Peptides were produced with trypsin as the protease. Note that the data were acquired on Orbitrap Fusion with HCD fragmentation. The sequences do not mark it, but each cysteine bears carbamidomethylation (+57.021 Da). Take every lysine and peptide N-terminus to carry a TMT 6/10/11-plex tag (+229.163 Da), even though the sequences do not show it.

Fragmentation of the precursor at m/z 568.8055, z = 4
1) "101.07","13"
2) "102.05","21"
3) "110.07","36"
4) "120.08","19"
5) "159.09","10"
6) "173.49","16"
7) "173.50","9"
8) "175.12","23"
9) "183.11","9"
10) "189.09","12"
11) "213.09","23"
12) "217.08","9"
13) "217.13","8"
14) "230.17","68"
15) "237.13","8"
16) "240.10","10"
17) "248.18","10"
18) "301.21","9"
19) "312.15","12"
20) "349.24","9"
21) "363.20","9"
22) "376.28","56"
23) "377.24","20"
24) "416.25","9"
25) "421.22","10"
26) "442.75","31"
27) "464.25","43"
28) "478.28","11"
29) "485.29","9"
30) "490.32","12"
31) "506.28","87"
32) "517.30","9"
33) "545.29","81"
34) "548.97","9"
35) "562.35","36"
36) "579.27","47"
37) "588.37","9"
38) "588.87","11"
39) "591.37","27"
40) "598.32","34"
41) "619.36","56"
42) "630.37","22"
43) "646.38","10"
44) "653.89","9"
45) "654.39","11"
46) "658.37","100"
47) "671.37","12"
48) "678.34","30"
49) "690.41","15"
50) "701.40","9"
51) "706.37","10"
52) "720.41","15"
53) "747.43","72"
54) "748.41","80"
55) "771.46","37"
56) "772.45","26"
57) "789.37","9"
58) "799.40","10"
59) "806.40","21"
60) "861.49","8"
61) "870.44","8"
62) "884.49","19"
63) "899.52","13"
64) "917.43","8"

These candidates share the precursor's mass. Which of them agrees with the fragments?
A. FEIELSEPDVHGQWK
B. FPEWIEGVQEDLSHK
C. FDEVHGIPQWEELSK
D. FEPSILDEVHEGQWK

Chosen: A (FEIELSEPDVHGQWK). How many b and y ions does each candidate match? 12 for A, 2 for B, 2 for C and 6 for D.

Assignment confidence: very high, 99%
Assignments:
  101.07 imm. Q
  102.05 imm. E
  110.07 imm. H
  120.08 imm. F
  159.09 imm. W
  189.09 SE-CO internal
  213.09 PD internal
  217.08 SE internal
  230.17 tag ion
  237.13 VH internal
  312.15 PDV internal
  349.24 a(1)
  376.28 y(1)
  377.24 b(1)
  442.75 y(5)²⁺
  478.28 a(2)
  506.28 b(2)
  562.35 y(2)
  591.37 a(3)
  598.32 y(8)²⁺
  619.36 b(3)
  690.41 y(3)
  720.41 a(4)
  747.43 y(4)
  748.41 b(4)
  861.49 b(5)
  884.49 y(5)
Likely co-fragmented peptide: WELLQQVDTSTR, 3+, precursor 568.98. Ions: y(1) 175.12, y(3) 363.20, y(4) 464.25, b(2) 545.29, y(5) 579.27, b(3) 658.37, y(6) 678.34, b(4) 771.46, y(7) 806.40, b(5) 899.52